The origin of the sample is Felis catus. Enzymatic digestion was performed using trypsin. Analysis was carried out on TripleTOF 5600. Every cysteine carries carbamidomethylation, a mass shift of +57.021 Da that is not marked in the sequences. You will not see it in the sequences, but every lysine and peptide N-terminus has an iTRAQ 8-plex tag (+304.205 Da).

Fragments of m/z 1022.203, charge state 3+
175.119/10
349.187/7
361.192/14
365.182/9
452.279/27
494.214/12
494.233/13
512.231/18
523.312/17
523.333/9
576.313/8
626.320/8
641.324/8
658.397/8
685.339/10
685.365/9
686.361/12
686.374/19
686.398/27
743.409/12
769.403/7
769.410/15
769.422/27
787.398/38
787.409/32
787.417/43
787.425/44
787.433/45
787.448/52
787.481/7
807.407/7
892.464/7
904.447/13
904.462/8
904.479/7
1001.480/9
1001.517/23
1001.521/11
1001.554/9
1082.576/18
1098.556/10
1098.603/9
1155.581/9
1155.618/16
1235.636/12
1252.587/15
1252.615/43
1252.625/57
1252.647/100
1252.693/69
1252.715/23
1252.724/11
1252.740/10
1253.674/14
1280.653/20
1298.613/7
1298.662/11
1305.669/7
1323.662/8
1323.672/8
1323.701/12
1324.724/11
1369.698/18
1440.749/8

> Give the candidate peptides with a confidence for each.
FAYTPPTSEAATSLAPGPPPFGLEWR (near certain, 99%)

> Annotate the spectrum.
175.119  y1
361.192  y2
807.407  y6
904.462  y7
1001.521  y8
1098.556  y9
1155.581  y10
1252.647  y11
1323.672  y12
452.279  b1
523.312  b2
686.374  b3
787.425  b4
1082.576  b7
1298.662  b9
1369.698  b10
1440.749  b11
1235.636  y11-NH3
1305.669  y12-H2O
1298.613  y25-NH3 2+
769.422  b4-H2O
1280.653  b9-H2O
658.397  a3
349.187  int(PGPP)
512.231  int(PPTSE)
641.324  int(PPFGLE)